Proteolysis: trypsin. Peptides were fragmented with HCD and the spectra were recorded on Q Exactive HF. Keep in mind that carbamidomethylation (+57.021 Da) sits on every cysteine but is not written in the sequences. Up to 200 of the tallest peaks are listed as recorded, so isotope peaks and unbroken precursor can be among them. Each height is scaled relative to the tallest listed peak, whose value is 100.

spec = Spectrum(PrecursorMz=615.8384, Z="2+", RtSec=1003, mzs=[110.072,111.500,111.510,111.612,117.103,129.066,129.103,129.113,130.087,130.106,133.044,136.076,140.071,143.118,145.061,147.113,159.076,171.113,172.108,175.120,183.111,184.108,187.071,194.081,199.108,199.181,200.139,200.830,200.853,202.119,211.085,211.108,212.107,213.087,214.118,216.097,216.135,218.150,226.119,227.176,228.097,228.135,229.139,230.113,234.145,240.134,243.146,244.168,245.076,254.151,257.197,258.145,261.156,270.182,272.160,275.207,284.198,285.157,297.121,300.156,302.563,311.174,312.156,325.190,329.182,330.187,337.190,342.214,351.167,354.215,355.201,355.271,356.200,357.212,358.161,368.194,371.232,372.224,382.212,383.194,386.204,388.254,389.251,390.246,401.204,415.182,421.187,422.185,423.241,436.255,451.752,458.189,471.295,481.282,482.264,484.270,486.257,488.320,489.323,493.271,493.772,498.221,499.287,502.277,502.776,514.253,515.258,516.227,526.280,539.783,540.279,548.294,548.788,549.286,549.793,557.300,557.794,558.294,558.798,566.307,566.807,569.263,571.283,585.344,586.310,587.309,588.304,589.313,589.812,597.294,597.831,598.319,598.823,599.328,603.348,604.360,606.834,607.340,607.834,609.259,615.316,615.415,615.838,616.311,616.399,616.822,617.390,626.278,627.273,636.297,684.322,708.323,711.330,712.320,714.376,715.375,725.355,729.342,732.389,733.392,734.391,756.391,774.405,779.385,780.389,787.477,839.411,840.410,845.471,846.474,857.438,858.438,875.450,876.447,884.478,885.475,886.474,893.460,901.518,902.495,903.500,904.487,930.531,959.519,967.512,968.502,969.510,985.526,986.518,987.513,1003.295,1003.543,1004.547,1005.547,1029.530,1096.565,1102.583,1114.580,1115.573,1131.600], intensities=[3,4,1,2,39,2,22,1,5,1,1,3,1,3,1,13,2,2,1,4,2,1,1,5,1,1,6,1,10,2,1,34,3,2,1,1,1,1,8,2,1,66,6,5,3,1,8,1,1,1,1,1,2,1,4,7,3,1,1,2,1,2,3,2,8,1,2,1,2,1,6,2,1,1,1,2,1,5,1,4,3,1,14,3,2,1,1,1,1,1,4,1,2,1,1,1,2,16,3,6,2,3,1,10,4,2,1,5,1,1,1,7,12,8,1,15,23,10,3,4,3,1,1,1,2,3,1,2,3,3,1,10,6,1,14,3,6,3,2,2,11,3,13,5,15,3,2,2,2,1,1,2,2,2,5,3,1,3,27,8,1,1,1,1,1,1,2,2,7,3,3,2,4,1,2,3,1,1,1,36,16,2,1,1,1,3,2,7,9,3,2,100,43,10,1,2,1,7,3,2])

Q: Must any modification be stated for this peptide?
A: Negative.

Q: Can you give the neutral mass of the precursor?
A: The value is 1229.662 Da, the product of (m/z − 1.00728) and 2.

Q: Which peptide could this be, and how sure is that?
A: VQTGIEDVNKK
P(correct): 0.99

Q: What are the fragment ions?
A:
y1: 147.113
y2: 275.207
y3: 389.251
y4: 488.320
y5: 603.348
y6: 732.389
y7: 845.471
y7(2+): 423.241
y8: 902.495
y8(2+): 451.752
y9: 1003.543
y9(2+): 502.277
y10: 1131.600
y10(2+): 566.307
b2: 228.135
b3: 329.182
b4: 386.204
b5: 499.287
y1-H2O: 129.103
y1-NH3: 130.087
y2-H2O: 257.197
y3-NH3: 372.224
y4-NH3: 471.295
y6-H2O: 714.376
y8-H2O: 884.478
y8-NH3: 885.475
y9-H2O: 985.526
y9-NH3: 986.518
y9-H2O(2+): 493.271
y10-NH3: 1114.580
y10-H2O(2+): 557.300
y10-NH3(2+): 557.794
b2-NH3: 211.108
b3-H2O: 311.174
b3-NH3: 312.156
b4-H2O: 368.194
b5-H2O: 481.282
b5-NH3: 482.264
a2: 200.139
precursor-H2O(2+): 606.834
precursor(2+): 615.838
int. GI-CO: 143.118
int. TG: 159.076
int. GI: 171.113
int. QT-CO: 202.119
int. VN: 214.118
int. QT: 230.113
int. NK: 243.146
int. ED: 245.076
int. TGI-H2O: 254.151
int. TGI: 272.160
int. GIE: 300.156
int. VNK: 342.214
int. IED: 358.161
int. TGIE: 401.204
int. GIED: 415.182
int. EDVN: 458.189
y1-H2O 13C: 130.106
b2 13C: 229.139
b3 13C: 330.187
y4 13C: 489.323
y9-H2O(2+) 13C: 493.772
y9(2+) 13C: 502.776
y10-NH3(2+) 13C: 558.294
y10-NH3(2+) 13C2: 558.798
y10(2+) 13C: 566.807
precursor-H2O(2+) 13C: 607.340
y6-H2O 13C: 715.375
y6 13C: 733.392
y6 13C2: 734.391
y7 13C: 846.474
y8-NH3 13C: 886.474
y8 13C: 903.500
y9 13C: 1004.547
y9 13C2: 1005.547

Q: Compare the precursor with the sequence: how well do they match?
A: Error in ppm: +0.6 (calculated m/z 615.8381).

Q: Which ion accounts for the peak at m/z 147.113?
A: The m/z 147.113 peak is y1, meaning the last residue (K), charge 1+.

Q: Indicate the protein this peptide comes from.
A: Alpha-glucosidase (GEV33_013334, A0A8J6H7U9), residues 3393 to 3403.